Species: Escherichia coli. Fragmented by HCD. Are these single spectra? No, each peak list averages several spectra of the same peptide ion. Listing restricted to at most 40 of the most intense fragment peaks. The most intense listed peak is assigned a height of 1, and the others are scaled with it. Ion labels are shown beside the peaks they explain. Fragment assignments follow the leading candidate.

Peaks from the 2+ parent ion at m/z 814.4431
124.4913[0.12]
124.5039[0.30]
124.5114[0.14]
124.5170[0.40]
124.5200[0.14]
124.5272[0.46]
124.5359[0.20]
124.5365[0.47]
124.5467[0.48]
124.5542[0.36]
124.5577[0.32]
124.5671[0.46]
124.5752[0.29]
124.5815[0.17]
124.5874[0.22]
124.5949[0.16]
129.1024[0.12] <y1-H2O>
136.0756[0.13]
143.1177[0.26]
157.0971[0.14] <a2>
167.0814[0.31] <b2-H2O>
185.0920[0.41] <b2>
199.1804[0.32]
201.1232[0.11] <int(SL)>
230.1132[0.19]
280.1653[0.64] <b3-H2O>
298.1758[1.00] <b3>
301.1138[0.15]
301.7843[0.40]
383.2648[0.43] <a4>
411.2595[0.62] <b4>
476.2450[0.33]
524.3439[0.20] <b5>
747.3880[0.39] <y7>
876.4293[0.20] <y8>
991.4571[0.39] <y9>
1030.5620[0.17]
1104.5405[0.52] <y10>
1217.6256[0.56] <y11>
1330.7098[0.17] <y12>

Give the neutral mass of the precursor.
1626.872 Da, the result of (m/z minus 1.00728) times 2.

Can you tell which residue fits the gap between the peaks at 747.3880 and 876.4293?
That is a gap of 129.0413, so it matches glutamate (E) (residue mass 129.0426).

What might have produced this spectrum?
PSLIILDEPTSSLDK
How sure: high, 99%

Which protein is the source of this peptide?
Uncharacterized ABC transporter ATP-binding protein YejF (yejF, P33916), residues 444 to 458.

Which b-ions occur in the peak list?
b2, b3, b4 and b5.

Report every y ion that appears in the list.
y7, y8, y9, y10, y11 and y12.